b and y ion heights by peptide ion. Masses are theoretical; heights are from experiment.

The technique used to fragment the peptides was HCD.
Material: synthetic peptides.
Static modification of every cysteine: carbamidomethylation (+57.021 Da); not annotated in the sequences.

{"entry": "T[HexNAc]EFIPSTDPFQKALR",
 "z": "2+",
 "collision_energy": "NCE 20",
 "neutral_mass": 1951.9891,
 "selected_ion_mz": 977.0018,
 "peakList": [[175.119,3,"y1"],[581.245,13,"b3"],[630.341,32,"y11^2+"],[686.883,15,"y12^2+"],[694.329,20,"b4"],[760.417,18,"y13^2+"],[859.515,51,"y7"],[974.542,5,"y8"],[1094.489,15,"b8"],[1259.674,100,"y11"],[1372.758,11,"y12"]]}

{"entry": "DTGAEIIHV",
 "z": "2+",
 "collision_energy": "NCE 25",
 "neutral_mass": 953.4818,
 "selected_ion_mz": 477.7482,
 "peakList": [[118.086,2,"y1"],[217.082,59,"b2"],[255.145,26,"y2"],[274.103,9,"b3"],[341.200,2,"y6^2+"],[345.140,13,"b4"],[368.229,16,"y3"],[369.711,3,"y7^2+"],[419.209,2,"b8^2+"],[420.235,12,"y8^2+"],[474.183,6,"b5"],[481.313,19,"y4"],[587.267,3,"b6"],[610.356,36,"y5"],[681.393,15,"y6"],[738.414,100,"y7"]]}

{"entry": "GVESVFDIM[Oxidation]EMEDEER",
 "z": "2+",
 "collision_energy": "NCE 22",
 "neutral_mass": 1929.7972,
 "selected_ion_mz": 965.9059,
 "peakList": [[157.097,14,"b2"],[175.119,14,"y1"],[286.140,10,"b3"],[304.162,14,"y2"],[373.172,24,"b4"],[433.204,14,"y3"],[472.240,48,"b5"],[548.231,38,"y4"],[619.309,24,"b6"],[677.274,29,"y5"],[730.289,14,"y11^2+"],[734.336,19,"b7"],[779.824,10,"y12^2+"],[808.314,29,"y6"],[823.340,29,"y13^2+"],[847.420,38,"b8"],[887.861,38,"y14^2+"],[937.357,43,"y7"],[994.455,14,"b9"],[1084.392,86,"y8"],[1123.498,14,"b10"],[1197.476,29,"y9"],[1254.538,10,"b11"],[1312.503,67,"y10"],[1459.572,100,"y11"]]}

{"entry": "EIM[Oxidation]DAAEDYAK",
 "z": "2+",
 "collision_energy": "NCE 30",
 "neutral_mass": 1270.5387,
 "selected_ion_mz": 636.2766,
 "peakList": [[147.113,15,"y1"],[218.150,17,"y2"],[243.134,11,"b2"],[381.213,26,"y3"],[390.169,2,"b3"],[496.240,29,"y4"],[505.196,1,"b4"],[515.213,22,"y9^2+"],[571.755,4,"y10^2+"],[576.233,1,"b5"],[625.283,39,"y5"],[696.320,89,"y6"],[767.357,54,"y7"],[882.384,100,"y8"],[1029.419,45,"y9"],[1142.503,1,"y10"]]}

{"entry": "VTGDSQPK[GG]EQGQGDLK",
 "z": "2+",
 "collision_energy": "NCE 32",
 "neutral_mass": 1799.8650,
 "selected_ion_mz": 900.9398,
 "peakList": [[147.113,5,"y1"],[201.123,8,"b2"],[260.197,13,"y2"],[373.172,8,"b4"],[375.224,3,"y3"],[432.245,7,"y4"],[460.204,4,"b5"],[588.262,9,"b6"],[607.312,41,"y10^2+"],[617.325,16,"y6"],[745.384,11,"y7"],[800.882,2,"y14^2+"],[851.406,3,"y15^2+"],[874.427,19,"y8"],[1116.564,6,"y9"],[1213.617,100,"y10"],[1341.676,2,"y11"],[1428.708,5,"y12"],[1600.756,3,"y14"]]}

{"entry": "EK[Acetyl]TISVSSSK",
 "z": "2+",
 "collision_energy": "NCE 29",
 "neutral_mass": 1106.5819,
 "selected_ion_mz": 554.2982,
 "peakList": [[147.113,7,"y1"],[234.145,9,"y2"],[300.155,20,"b2"],[321.177,12,"y3"],[401.203,7,"b3"],[408.209,38,"y4"],[489.777,6,"y9^2+"],[507.277,17,"y5"],[594.309,88,"y6"],[707.393,40,"y7"],[808.441,100,"y8"]]}

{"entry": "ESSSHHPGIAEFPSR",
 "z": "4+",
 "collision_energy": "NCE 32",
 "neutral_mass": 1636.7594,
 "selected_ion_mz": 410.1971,
 "peakList": [[175.119,27,"y1"],[180.106,33,"y3^2+"],[262.151,33,"y2"],[359.204,100,"y3"],[466.715,17,"b9^2+"],[502.233,16,"b10^2+"],[506.272,14,"y4"],[528.205,3,"b5"],[566.755,6,"b11^2+"],[665.264,15,"b6"],[819.338,5,"b8"],[1003.459,4,"b10"],[1132.502,3,"b11"]]}

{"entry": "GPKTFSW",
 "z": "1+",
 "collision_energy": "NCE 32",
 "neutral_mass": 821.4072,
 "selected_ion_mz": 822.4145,
 "peakList": [[155.081,54,"b2"],[205.097,9,"y1"],[283.176,100,"b3"],[292.129,15,"y2"],[384.224,80,"b4"],[531.293,74,"b5"],[618.325,58,"b6"],[668.340,9,"y5"],[765.393,7,"y6"]]}

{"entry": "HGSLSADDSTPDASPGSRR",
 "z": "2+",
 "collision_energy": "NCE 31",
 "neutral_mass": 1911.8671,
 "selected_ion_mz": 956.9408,
 "peakList": [[175.119,57,"y1"],[195.088,30,"b2"],[282.120,13,"b3"],[395.204,12,"b4"],[482.236,15,"b5"],[553.273,15,"b6"],[565.781,19,"y11^2+"],[572.326,15,"y5"],[659.358,10,"y6"],[668.300,69,"b7"],[730.395,100,"y7"],[783.327,82,"b8"],[888.411,18,"y18^2+"],[942.475,34,"y9"],[971.406,15,"b10"],[1130.555,51,"y11"],[1183.486,69,"b12"],[1245.582,27,"y12"],[1341.555,10,"b14"]]}